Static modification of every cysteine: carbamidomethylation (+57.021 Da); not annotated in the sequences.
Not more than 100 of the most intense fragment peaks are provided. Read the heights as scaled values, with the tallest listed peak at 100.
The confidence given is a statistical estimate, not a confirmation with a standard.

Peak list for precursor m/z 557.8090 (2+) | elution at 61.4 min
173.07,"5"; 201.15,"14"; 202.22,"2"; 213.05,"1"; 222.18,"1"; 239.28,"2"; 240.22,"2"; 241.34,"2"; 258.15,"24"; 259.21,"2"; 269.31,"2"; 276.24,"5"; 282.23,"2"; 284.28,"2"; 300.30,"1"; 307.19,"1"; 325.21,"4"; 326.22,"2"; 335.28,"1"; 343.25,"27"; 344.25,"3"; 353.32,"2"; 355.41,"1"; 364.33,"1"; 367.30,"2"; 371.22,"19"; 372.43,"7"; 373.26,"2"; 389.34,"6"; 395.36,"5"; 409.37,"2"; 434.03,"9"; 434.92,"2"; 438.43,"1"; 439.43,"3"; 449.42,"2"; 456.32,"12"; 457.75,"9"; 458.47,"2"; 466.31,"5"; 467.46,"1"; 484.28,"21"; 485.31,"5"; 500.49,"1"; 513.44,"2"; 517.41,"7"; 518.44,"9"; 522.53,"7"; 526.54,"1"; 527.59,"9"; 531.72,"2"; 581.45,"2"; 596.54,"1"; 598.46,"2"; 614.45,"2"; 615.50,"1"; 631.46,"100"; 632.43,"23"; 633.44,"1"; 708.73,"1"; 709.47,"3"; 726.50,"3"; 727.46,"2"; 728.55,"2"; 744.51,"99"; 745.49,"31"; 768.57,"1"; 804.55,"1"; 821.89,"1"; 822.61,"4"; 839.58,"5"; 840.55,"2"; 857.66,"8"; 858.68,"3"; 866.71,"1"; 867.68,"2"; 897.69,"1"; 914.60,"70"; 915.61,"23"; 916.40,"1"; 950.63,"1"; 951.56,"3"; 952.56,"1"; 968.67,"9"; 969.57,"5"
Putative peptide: AEGLINQLEK (firm)
Modified residues: none
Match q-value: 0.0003
From protein: Chaperone protein DnaK (dnaK, Q49539)
Residues: 511-520
Taxon: Mesomycoplasma hyopneumoniae
Order not shown by the fragments: none
Fragment ions:
ion	m/z
y5	631.46
y6	744.51
y8	914.60
y6 iso1	745.49
a4	343.25
b3	258.15
y8 iso1	915.61
y5 iso1	632.43
b5	484.28
b4	371.22
b2	201.15
a5	456.32
y8²⁺	457.75
b9	968.67
y7	857.66
y4	517.41
y9²⁺	522.53
y3	389.34
y2	276.24
b5-H2O	466.31
b9 iso1	969.57
b5 iso1	485.31
b8-NH3	822.61
y7 iso1	858.68
b7-NH3	709.47
b9-NH3	951.56
b3-H2O	240.22
y5-NH3	614.45
b9-NH3 iso1	952.56
b5-H2O iso1	467.46

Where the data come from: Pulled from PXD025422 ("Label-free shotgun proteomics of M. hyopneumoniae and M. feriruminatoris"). Species in the dataset: Mesomycoplasma hyopneumoniae 232 and Mycoplasma feriruminatoris. Sample details: strain: 232; material: cells; medium: Hayflick medium without glucose with 0.5% sodium pyruvate; time: 48 h growth. Protease for the digest: trypsin. Acquisition: CID on LTQ Orbitrap Velos. Expect fragment mass errors of up to 0.5 m/z.